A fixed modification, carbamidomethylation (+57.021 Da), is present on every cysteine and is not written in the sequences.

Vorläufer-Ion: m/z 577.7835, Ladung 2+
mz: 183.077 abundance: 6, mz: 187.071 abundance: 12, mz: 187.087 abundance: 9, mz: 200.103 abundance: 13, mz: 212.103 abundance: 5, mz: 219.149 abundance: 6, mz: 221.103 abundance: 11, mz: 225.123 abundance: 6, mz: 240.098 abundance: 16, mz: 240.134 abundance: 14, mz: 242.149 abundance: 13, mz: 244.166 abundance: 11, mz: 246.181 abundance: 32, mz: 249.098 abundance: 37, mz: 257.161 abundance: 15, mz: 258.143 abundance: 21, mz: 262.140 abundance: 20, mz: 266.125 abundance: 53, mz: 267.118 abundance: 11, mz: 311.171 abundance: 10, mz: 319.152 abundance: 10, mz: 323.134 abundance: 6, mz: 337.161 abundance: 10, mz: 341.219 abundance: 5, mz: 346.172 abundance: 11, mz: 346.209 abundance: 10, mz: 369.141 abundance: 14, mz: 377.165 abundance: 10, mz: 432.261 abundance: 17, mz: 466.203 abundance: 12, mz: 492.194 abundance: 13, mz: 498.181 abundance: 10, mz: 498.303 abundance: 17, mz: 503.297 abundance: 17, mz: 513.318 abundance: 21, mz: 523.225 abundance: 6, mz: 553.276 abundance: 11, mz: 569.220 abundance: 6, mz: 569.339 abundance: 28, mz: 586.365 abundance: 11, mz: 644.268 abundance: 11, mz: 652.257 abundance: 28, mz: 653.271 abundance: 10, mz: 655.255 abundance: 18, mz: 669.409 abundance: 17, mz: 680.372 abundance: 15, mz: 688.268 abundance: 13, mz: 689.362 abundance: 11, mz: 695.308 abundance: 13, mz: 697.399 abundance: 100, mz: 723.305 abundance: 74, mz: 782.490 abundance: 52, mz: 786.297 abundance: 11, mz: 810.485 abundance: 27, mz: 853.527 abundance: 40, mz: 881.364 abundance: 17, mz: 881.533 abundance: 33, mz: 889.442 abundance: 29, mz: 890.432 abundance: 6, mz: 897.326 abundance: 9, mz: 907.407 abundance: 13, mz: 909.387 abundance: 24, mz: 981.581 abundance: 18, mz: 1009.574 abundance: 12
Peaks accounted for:
  246.181 y2 +VK
  432.261 y3 +W
  503.297 y4 +A
  689.362 y6 +GE
  889.442 y8 +AE
  266.125 b2 +HQ
  337.161 b3 +A
  466.203 b4 +E
  523.225 b5 +G
  723.305 b7 +EA
  909.387 b8 +W
  249.098 b2-NH3
  319.152 b3-H2O
  695.308 a7
Putative peptide: HQAEGEAWVK, 99%
Modifications: none
Formula: C51H75N15O16
Explained intensity: 29%
Bond coverage: 7 of 9
Species: Leishmania mexicana
Measured neutral mass: 1153.552 Da
Likely interfering peptide: LQQMYDDDK, charge 2, m/z 578.25; its peaks: b2 242.149, y2 262.140, y3 377.165, y4 492.194, y5 655.255, y6 786.297

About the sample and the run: Sampled organism(s): Leishmania mexicana MHOM/GT/2001/U1103. Conditions of this sample: strain: MHOM/GT/2001/U1103 Cas9 T7; material: flagellar skeletons (axonemes) of promastigotes; genotype: parental (Cas9 T7); extract: detergent- and salt-insoluble flagellar skeleton fraction. Digestion of the proteins employed trypsin. Instrument: Q Exactive, HCD.